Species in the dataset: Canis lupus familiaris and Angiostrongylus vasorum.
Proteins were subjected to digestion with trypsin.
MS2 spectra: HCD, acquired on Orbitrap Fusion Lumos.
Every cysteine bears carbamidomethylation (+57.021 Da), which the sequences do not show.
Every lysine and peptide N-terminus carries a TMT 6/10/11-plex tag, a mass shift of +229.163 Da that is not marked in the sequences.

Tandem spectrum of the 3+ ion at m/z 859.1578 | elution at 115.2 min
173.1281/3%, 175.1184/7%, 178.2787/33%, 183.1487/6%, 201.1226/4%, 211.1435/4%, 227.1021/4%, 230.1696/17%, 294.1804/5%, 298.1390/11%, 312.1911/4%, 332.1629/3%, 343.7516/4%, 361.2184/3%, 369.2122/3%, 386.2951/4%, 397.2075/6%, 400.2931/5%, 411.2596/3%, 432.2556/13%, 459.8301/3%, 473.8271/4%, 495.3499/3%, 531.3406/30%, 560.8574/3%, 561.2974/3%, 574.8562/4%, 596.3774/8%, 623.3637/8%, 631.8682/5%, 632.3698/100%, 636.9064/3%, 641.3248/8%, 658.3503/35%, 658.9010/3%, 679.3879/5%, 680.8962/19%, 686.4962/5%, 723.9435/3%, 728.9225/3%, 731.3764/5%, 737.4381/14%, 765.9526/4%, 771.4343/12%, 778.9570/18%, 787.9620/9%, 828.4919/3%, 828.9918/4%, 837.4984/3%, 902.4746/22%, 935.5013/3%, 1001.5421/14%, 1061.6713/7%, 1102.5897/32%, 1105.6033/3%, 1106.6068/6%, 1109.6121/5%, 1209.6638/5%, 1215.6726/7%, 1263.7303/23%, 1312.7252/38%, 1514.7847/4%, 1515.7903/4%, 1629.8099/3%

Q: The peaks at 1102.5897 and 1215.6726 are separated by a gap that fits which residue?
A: Spacing 113.0829 -> leucine or isoleucine (L/I), residue mass 113.0841.

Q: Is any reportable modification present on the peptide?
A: Modifications to report: none.

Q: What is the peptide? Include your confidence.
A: {"VKLFDSDPITVMIPEAVSR": "almost certain"}

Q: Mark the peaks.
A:
m/z 173.1281: internal TV-CO
m/z 175.1184: y1
m/z 183.1487: internal PI-CO
m/z 201.1226: internal TV
m/z 211.1435: internal PI
m/z 227.1021: internal PE
m/z 230.1696: whole tag
m/z 294.1804: internal PIT-H2O
m/z 298.1390: internal PEA
m/z 312.1911: internal PIT
m/z 332.1629: internal TVM
m/z 343.7516: b2++
m/z 361.2184: y3
m/z 397.2075: internal PEAV
m/z 400.2931: b3++
m/z 411.2596: internal PITV
m/z 432.2556: y4
m/z 473.8271: b4++
m/z 531.3406: b5++
m/z 561.2974: y5
m/z 574.8562: b6++
m/z 623.3637: b7-H2O++
m/z 632.3698: b7++
m/z 641.3248: y6-NH3
m/z 658.3503: y6
m/z 680.8962: b8++
m/z 686.4962: b2
m/z 728.9225: b9-NH3++
m/z 737.4381: b9++
m/z 771.4343: y7
m/z 778.9570: b10-H2O++
m/z 787.9620: b10++
m/z 828.4919: b11-H2O++
m/z 828.9918: b11-H2O++ M+1
m/z 837.4984: b11++
m/z 902.4746: y8
m/z 1001.5421: y9
m/z 1061.6713: b5
m/z 1102.5897: y10
m/z 1215.6726: y11
m/z 1263.7303: b7
m/z 1312.7252: y12
m/z 1514.7847: y14
m/z 1515.7903: y14 M+1
m/z 1629.8099: y15